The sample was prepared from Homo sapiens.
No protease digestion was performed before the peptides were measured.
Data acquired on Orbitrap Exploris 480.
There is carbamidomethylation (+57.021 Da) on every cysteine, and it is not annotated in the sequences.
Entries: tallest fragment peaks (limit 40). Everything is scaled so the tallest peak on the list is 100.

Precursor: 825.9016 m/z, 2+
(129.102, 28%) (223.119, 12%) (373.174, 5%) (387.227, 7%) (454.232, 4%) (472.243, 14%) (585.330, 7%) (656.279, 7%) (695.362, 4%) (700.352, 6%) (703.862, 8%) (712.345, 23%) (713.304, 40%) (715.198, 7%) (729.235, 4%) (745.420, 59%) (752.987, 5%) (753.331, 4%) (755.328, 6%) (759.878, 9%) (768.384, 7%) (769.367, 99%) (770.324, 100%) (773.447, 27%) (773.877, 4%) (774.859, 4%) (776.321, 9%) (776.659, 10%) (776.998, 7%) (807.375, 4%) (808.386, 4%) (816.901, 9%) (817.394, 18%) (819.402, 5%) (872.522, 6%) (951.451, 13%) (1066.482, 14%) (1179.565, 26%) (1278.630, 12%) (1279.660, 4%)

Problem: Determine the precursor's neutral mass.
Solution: 1649.789 Da, found by subtracting 1.00728 from the m/z and multiplying the difference by 2.

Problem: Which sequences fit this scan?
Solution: DEKVLDSGFREIEN
How sure: very strong

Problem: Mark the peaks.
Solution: 951.451 y8, 1066.482 y9, 1179.565 y10, 1278.630 y11, 703.862 y12²⁺, 768.384 y13²⁺, 373.174 b3, 472.243 b4, 585.330 b5, 700.352 b6, 695.362 b12²⁺, 759.878 b13²⁺, 454.232 b4-H2O, 769.367 b7-H2O, 816.901 precursor-H2O²⁺, 817.394 precursor-NH3²⁺